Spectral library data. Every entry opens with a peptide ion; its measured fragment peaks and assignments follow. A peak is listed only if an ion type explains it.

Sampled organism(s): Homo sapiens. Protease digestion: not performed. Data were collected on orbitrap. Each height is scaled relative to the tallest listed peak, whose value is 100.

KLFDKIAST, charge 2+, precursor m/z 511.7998
84.082; 100 <imm K-NH3>
86.097; 32 <imm L/I>
504.283; 31 <b4>
781.406; 18 <y7>
120.066; 15 <y1>
189.088; 15 <y2-H2O>
391.199; 13 <int. FDK>
503.288; 13 <parent-NH3++>
207.099; 13 <y2>
486.272; 11 <b4-H2O>
242.187; 9 <b2>
244.130; 8 <b4-NH3++>
632.378; 8 <b5>
634.344; 7 <y6>
519.315; 7 <y5>
101.108; 7 <a1>
816.493; 6 <b7>
727.447; 6 <b6-H2O>
120.082; 6 <imm F>
74.061; 5 <imm T>
224.176; 5 <b2-H2O>
225.159; 4 <b2-NH3>
502.791; 4 <parent-H2O++>
102.056; 3 <y1-H2O>
371.248; 3 <b3-H2O>
214.191; 3 <a2>
376.189; 2 <int. LFD>
Probability: 0.99

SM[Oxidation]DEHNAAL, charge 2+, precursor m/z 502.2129
86.097; 100 <imm L/I>
365.627; 91 <b6++>
132.102; 86 <y1>
401.146; 58 <b7++>
110.072; 43 <imm H>
730.249; 36 <b6>
203.139; 30 <y2>
801.283; 29 <b7>
496.180; 27 <int. DEHN>
235.075; 25 <b2>
257.126; 22 <int. NAA>
616.206; 19 <b5>
87.056; 18 <imm N>
737.286; 14 <b7-CH4SO>
84.045; 13 <imm E-H2O>
356.620; 12 <b6-H2O++>
392.141; 12 <b7-H2O++>
171.077; 10 <b2-CH4SO>
308.606; 10 <b5++>
Probability: 0.99

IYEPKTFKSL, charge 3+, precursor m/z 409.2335
86.095; 100 <imm L/I>
136.076; 86 <imm Y>
265.119; 47 <int. YE-CO>
820.492; 30 <y7>
249.160; 19 <a2>
226.156; 18 <int. PK>
293.114; 17 <int. YE>
602.367; 15 <int. PKTFK>
219.134; 15 <y2>
802.485; 15 <y7-H2O>
120.081; 11 <imm F>
595.349; 11 <y5>
466.268; 10 <y8-H2O++>
132.102; 10 <y1>
723.438; 7 <y6>
347.230; 7 <y3>
474.271; 7 <int. PKTF>
327.202; 6 <int. PKT>
377.218; 5 <int. KTF>
276.172; 5 <int. FK>
689.398; 4 <int. PKTFKS>
201.124; 4 <y2-H2O>
277.154; 4 <b2>
494.299; 4 <y4>
1112.596; 4 <y9>
464.253; 3 <int. TFKS>
Probability: 0.99